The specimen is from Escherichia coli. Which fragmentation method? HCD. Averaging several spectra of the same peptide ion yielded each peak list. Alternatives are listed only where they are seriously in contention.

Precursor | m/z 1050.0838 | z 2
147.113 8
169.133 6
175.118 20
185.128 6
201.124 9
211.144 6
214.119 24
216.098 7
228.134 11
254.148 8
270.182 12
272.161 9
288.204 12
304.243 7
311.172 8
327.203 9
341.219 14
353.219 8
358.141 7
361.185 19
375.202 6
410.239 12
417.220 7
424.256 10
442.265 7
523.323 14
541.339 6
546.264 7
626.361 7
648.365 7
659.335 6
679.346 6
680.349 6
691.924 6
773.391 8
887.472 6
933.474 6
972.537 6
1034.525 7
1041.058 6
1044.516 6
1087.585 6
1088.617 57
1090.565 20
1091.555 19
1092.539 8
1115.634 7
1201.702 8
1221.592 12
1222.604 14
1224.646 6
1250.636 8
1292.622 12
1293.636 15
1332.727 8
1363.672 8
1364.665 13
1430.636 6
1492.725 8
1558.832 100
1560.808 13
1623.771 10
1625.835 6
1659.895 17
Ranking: {"VAVGLTPEMLPMIVTSTLAR": 0.90}
Share of listed intensity explained: 44%
Cleavages seen: 9 of 19
Source protein: Magnesium-transporting ATPase, P-type 1 (mgtA, P0ABB8)
Position in protein: 324-343
Taxon: Escherichia coli
Annotated peaks:
| m/z | ion |
|---|---|
| 175.118 | y1 |
| 185.128 | int. LA |
| 201.124 | int. VT |
| 211.144 | int. LP |
| 228.134 | int. AVG |
| 254.148 | int. GLT-H2O |
| 270.182 | b3 |
| 272.161 | int. GLT |
| 327.203 | b4 |
| 341.219 | int. AVGL |
| 358.141 | int. PEM |
| 523.323 | b6-H2O |
| 541.339 | b6 |
| 648.365 | y6 |
| 1088.617 | y10 |
| 1201.702 | y11 |
| 1332.727 | y12 |
| 1558.832 | y14 |
| 1659.895 | y15 |